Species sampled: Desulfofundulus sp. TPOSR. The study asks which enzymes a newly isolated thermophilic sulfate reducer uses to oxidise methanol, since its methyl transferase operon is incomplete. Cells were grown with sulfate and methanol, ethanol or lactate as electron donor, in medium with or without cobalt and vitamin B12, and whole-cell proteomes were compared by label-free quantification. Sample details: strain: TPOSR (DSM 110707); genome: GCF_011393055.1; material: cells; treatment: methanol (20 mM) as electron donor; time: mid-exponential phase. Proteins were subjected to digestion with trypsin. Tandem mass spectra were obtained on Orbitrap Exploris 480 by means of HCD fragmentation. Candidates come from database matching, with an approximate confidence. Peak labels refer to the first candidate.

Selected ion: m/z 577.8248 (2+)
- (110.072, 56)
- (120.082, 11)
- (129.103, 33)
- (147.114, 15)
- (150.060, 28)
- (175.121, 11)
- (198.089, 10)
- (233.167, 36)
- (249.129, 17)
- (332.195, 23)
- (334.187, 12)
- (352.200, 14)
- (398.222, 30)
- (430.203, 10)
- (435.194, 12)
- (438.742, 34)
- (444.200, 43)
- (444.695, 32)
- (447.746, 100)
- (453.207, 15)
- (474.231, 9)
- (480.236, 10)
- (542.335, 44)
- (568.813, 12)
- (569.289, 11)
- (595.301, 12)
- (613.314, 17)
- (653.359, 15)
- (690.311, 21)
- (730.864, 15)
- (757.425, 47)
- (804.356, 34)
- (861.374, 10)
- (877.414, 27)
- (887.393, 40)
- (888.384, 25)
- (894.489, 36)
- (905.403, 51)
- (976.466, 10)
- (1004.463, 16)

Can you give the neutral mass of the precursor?
Computed: 1153.635 Da. Method: (m/z − 1.00728) × 2.

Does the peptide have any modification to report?
No modifications to list.

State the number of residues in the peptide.
Residue count: 10.

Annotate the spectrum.
447.746 y8(2+), 110.072 H immonium, 757.425 y7, 542.335 y5, 233.167 a2, 894.489 y8, 438.742 y8-H2O(2+), 129.103 y1-H2O, 398.222 b3, 332.195 y3, 613.314 b5, 653.359 y6-NH3, 147.114 y1, 595.301 b5-H2O, 568.813 prec-H2O(2+), 120.082 F immonium

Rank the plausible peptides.
FIHSQPIGQK
Confidence in the match: high
Could also be: none in contention

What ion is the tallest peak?
The signal at m/z 447.746 is annotated y8(2+): the last 8 residues (HSQPIGQK), charge 2+.

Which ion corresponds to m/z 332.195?
The annotation at m/z 332.195 is y3, which stands for the last 3 residues (GQK), charge 1+.

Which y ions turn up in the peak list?
y1, y3, y5, y7 and y8.